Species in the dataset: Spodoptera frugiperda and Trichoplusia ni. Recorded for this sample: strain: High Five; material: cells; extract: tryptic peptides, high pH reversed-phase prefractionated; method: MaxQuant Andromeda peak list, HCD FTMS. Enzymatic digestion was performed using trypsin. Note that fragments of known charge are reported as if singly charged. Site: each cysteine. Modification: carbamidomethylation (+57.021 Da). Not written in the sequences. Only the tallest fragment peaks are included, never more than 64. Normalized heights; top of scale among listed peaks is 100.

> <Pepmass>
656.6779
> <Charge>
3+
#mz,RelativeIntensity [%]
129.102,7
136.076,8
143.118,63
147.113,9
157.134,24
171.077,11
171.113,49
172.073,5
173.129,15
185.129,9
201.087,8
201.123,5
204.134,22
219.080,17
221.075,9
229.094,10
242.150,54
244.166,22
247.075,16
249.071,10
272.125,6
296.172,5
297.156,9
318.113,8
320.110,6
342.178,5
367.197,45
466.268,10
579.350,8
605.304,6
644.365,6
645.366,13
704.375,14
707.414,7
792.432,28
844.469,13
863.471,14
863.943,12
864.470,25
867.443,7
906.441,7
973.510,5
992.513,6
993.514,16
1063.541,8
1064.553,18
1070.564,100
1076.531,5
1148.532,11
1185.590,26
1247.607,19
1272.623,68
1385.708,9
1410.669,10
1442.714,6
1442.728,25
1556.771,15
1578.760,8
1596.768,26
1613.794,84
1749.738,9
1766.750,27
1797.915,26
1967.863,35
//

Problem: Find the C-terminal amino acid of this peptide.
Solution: Lysine [K].

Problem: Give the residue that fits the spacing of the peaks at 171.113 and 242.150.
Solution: Subtraction gives 71.037, which matches the residue mass of alanine (A) (71.037).

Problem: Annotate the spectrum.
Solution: y1+ +K = 147.113 | y2+ +G = 204.134 | y3+ +Y = 367.197 | y4+ +V = 466.268 | y5+ +L = 579.350 | y6+ +Q = 707.414 | y7+ +H = 844.469 | y8+ +E = 973.510 | y9+ +P = 1070.564 | y10+ +D = 1185.590 | y11+ +S = 1272.623 | y12+ +L = 1385.708 | y13+ +G = 1442.728 | y14+ +N = 1556.771 | y15+ +G = 1613.794 | y16++ +I = 863.943 | y17+ +A = 1797.915 | b2+ +GI = 171.113 | b3+ +A = 242.150 | y1-H2O+ = 129.102 | y15-NH3+ = 1596.768 | a2+ = 143.118 | internal IA-CO = 157.134 | internal GN = 172.073 | internal LS-CO = 173.129 | internal IA = 185.129 | internal LS = 201.123 | internal GNG = 229.094 | internal IGNG = 342.178 | internal PEHQL = 605.304 | internal PEHQLV = 704.375 | imm(Y) = 136.076

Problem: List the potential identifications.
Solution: GIAIGNGLSDPEHQLVYGK
P(correct): 99%